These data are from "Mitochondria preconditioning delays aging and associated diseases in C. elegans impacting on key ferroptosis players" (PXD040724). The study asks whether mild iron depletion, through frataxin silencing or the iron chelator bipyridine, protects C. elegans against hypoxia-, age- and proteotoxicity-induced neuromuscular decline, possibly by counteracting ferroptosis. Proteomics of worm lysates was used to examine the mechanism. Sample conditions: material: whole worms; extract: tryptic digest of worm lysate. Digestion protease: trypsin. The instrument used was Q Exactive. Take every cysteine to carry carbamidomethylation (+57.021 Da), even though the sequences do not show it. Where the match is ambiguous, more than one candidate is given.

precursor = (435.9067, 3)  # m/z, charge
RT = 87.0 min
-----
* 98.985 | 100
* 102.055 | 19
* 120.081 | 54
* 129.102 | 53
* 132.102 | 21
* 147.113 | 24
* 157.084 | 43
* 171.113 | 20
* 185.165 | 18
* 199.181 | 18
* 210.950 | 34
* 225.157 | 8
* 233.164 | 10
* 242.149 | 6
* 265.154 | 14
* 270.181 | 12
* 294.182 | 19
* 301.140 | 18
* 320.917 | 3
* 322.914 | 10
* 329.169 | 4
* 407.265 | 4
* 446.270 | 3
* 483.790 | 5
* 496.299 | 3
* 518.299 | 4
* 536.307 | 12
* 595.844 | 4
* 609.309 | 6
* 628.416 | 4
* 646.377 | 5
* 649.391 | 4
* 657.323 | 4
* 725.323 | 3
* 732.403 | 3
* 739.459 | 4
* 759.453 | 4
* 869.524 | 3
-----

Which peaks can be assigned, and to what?
147.113  y1
294.182  y2
407.265  y3
536.307  y4
649.391  y5
595.844  y10++
657.323  b6
329.169  b6++
129.102  y1-H2O
518.299  y4-H2O
102.055  E immonium
120.081  F immonium

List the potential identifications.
{"DGEKVQIELFK": "very high"}

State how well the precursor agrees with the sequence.
The computed m/z is 435.9065; the error is therefore +0.5 ppm.

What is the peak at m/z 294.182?
For m/z 294.182, the assignment is y2: the last 2 residues (FK), charge 1+.

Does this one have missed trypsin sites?
Yes; the enzyme missed 1, after K4.